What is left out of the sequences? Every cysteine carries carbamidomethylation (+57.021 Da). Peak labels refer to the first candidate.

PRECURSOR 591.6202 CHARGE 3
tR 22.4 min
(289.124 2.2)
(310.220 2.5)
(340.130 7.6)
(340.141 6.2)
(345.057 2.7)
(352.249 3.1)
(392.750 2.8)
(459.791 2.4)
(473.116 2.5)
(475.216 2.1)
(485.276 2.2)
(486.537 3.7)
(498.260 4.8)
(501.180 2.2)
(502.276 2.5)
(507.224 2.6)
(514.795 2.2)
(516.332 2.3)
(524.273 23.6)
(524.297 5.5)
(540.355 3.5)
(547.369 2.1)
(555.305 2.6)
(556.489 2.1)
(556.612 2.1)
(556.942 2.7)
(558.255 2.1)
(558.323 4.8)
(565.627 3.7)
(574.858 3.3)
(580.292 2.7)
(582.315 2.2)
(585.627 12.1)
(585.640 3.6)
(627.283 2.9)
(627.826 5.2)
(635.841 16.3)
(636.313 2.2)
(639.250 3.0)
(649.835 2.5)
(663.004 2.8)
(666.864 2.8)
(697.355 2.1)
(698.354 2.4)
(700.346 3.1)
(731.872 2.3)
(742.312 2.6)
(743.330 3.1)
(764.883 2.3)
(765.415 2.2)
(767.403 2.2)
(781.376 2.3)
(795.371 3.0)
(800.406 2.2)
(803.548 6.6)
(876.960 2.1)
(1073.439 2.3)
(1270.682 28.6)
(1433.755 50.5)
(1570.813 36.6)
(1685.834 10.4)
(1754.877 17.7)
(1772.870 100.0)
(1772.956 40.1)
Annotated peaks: 1270.68 is y10+, 635.84 is y10++, 1433.76 is y11+ +Y, 1570.81 is y12+ +H, 524.27 is y12+++, 1685.83 is y13+ +D, 340.13 is b3+ +SDH, 585.63 is prec-H2O+++, 1772.87 is prec+
Leading candidate: SDHYGWEDNIRKPR
Reliability: 90%
Mods: none; Molecular formula: C77H113N25O24; Calculated mass: 1771.8390 Da; Precursor mass error: -0.1 ppm; Intensity explained: 57%; Backbone bonds with an ion: 4 of 13; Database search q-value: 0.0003; Order taken from the database: G5-R14

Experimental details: Species sampled: Arabidopsis thaliana. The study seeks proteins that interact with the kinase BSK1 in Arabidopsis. Sample conditions: material: seedlings; time: 10 days; extract: anti-GFP immunoprecipitation. Digestion protease: trypsin. The instrument was timsTOF Pro, and the fragmentation method was CID.